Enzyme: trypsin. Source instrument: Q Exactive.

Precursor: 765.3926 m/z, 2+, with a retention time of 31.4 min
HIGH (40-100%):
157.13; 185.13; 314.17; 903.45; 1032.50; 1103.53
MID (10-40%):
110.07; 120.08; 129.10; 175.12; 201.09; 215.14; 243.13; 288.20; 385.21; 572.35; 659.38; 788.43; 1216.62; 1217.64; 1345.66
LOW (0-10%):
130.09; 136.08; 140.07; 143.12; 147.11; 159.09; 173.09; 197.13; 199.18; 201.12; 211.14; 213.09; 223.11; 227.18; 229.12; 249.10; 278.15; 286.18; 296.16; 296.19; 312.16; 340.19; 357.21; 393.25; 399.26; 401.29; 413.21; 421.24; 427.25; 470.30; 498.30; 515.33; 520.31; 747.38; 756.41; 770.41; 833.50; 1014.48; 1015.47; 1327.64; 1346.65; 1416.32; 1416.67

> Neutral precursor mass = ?
1528.771 Da, calculated as (m/z − 1.00728) × 2.

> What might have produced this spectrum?
IAELAEDESGNILR 0.99

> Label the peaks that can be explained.
y1 at 175.12, y2 at 288.20, y3 at 401.29, y4 at 515.33, y5 at 572.35, y6 at 659.38, y7 at 788.43, y8 at 903.45, y9 at 1032.50, y10 at 1103.53, y11 at 1216.62, y12 at 1345.66, b2 at 185.13, b3 at 314.17, b4 at 427.25, b5 at 498.30, y7-H2O at 770.41, y9-H2O at 1014.48, b3-H2O at 296.16, a2 at 157.13, a3 at 286.18, a4 at 399.26, a5 at 470.30, internal-AE-CO at 173.09, internal-IL-CO at 199.18, internal-AE at 201.09, internal-EL-CO at 215.14, internal-IL at 227.18, internal-EL at 243.13, internal-AELA at 385.21

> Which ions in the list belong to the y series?
y1, y2, y3, y4, y5, y6, y7, y8, y9, y10, y11 and y12.

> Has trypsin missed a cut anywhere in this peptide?
Missed cleavages: none.

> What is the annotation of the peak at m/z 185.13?
The signal at m/z 185.13 corresponds to b2, namely the first 2 residues (IA), charge 1+.